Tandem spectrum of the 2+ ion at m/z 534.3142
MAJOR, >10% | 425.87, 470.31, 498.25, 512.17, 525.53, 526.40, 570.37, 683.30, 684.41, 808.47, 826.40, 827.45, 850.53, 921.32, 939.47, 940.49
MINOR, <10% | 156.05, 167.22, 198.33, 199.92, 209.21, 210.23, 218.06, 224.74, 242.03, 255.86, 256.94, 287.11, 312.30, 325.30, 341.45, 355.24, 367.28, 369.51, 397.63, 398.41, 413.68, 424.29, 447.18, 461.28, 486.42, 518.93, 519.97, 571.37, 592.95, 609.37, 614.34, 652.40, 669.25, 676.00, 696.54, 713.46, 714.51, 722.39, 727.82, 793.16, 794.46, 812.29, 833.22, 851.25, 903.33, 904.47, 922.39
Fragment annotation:
| m/z | ion |
|---|---|
| 218.06 | y2 +AK |
| 355.24 | y3 +H |
| 570.37 | y5 +SQ |
| 683.30 | y6 +I |
| 826.40 | y7 +E(me) |
| 413.68 | y7 2+ |
| 939.47 | y8 +I |
| 498.25 | b4 |
| 713.46 | b6 +SQ |
| 850.53 | b7 +H |
| 425.87 | b7 2+ |
| 921.32 | b8 +A |
| 808.47 | y7-H2O |
| 367.28 | b3-H2O |
| 904.47 | b8-NH3 |
| 461.28 | b8 2+ or y8-H2O 2+ |
| 470.31 | y8 2+ or a4 |
| 525.53 | p-H2O 2+ |
| 571.37 | y5 M+1 |
| 714.51 | b6 M+1 |
| 827.45 | y7 M+1 |
| 940.49 | y8 M+1 |
Leading candidate: KIE(me)ISQHAK, probable, 90%
Formula: C47H82N14O14
Explained intensity: 73%
Bonds covered: 7 of 8
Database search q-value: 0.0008
Protein match: Large ribosomal subunit protein eL43 (RPL37A, P61513)
Residues: 28-36
Species: Homo sapiens
Observed mass: 1066.614 Da

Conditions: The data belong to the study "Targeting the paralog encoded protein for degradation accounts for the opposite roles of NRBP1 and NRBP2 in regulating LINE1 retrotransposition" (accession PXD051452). Organism(s): Homo sapiens. Sample details: strain: MCF-7; material: cells; extract: immunoprecipitate, in-gel trypsin digest. The proteins were cleaved with trypsin. Fragments were measured at unit resolution, so match them within 0.5 m/z.